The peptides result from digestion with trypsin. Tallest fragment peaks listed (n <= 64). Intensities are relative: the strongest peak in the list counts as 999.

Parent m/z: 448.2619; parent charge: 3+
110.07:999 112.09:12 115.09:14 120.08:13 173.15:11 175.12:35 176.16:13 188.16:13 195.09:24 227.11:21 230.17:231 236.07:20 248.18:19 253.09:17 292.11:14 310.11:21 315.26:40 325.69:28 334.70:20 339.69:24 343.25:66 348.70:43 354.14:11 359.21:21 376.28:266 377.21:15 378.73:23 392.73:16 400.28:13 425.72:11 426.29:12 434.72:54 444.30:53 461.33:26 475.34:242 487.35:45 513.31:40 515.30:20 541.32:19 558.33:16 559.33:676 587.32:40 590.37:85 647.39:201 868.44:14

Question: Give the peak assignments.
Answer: 376.28 y1 | 475.34 y2 | 590.37 y3 | 647.39 y4 | 392.73 y5^2 | 343.25 b1 | 444.30 b2 | 559.33 b3 | 348.70 b4^2 | 377.21 b5^2 | 868.44 b6 | 434.72 b6^2 | 426.29 b2-H2O | 541.32 b3-H2O | 339.69 b4-H2O^2 | 425.72 b6-H2O^2 | 315.26 a1 | 195.09 internal HG | 253.09 internal DH | 310.11 internal DHG | 354.14 internal TDH | 110.07 Imm-H | 230.17 whole tag

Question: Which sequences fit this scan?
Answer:
1) (tmt)-LTDHGDVK(tmt) | near certain

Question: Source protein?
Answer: Mitogen-activated protein kinase kinase kinase kinase 5 (MAP4K5, Q9Y4K4), residues 148 to 155.

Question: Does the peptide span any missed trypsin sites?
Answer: No missed cleavages.

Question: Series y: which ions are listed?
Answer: y1, y2, y3, y4 and y5.